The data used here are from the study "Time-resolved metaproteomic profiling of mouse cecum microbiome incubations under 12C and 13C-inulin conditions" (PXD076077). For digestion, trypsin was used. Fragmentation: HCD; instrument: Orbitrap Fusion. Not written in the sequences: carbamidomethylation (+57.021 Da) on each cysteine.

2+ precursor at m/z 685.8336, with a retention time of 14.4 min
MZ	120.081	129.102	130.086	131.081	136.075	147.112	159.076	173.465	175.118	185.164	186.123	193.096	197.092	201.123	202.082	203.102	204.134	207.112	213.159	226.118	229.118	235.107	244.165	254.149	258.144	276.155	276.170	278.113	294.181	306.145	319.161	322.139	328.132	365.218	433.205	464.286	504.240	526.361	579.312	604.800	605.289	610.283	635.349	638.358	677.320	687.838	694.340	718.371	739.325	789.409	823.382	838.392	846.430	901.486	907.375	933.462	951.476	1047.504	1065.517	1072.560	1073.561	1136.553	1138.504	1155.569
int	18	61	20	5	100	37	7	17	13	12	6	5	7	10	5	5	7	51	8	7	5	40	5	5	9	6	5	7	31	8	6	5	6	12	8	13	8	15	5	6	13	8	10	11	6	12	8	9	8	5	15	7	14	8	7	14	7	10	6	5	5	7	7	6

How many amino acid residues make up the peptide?
12 residues in total.

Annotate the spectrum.
imm. F (120.081); y1-H2O (129.102); y1-NH3 (130.086); imm. Y (136.075); y1 (147.112); a2 (207.112); b2 (235.107); internal-KE (258.144); y2-H2O (276.170); y2 (294.181); b3 (306.145); y3 (365.218); internal-DVAF (433.205); y4 (464.286); y5 (579.312); b6 (677.320); y6 (694.340); y7 (823.382); b8 (907.375); y8-H2O (933.462); y8 (951.476); y9-H2O (1047.504); y9 (1065.517); y10 (1136.553)

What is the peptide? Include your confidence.
1. YAANKEDDVAFK	near certain